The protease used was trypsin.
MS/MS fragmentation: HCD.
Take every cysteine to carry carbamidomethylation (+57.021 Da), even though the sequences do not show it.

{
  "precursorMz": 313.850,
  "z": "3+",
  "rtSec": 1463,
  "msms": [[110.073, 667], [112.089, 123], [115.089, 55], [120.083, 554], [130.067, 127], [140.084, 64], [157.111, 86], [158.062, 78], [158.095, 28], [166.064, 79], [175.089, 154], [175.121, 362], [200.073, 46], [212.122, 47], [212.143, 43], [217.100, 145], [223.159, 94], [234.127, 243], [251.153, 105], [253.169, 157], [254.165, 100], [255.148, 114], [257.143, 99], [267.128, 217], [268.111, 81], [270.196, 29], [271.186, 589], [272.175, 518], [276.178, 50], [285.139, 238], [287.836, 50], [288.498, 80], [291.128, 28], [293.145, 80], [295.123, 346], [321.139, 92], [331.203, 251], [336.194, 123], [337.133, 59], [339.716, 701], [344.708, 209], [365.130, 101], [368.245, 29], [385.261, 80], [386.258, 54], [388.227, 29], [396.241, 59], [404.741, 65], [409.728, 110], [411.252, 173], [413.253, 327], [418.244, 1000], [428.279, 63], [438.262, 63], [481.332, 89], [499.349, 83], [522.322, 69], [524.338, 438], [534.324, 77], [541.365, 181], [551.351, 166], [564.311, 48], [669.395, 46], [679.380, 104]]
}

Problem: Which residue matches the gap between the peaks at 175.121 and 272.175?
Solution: Here the gap is 97.054, a match for proline (P) with its residue mass of 97.053.

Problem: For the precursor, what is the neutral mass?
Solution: Multiplying (m/z − 1.00728) by 3 gives a neutral mass of 938.528 Da.

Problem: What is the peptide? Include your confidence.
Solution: NFHLRPR (0.99)

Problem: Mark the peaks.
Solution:
y5++: 339.716
immonium H: 110.073
y4++: 271.186
immonium F: 120.083
y2: 272.175
y4-NH3: 524.338
y1: 175.121
y6++: 413.253
y5-NH3++: 331.203
a2: 234.127
int(FH): 285.139
y4: 541.365
y3-NH3: 411.252
immonium R-NH3: 112.089
y2-NH3: 255.148
int(HL): 251.153
y2-H2O: 254.165
int(FH-CO): 257.143
int(HL-CO): 223.159
y1-H2O: 157.111
y6-NH3++: 404.741
y3: 428.279
int(LR): 270.196
y1-NH3: 158.095

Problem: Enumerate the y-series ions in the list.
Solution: y1, y2, y3, y4, y5 and y6.

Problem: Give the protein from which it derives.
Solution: Interleukin-2 (IL2, P60568), residues 97 to 103.

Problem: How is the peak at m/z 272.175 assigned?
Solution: At m/z 272.175: y2, corresponding to the last 2 residues (PR), charge 1+.

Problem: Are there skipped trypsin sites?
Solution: Missed cleavages: none.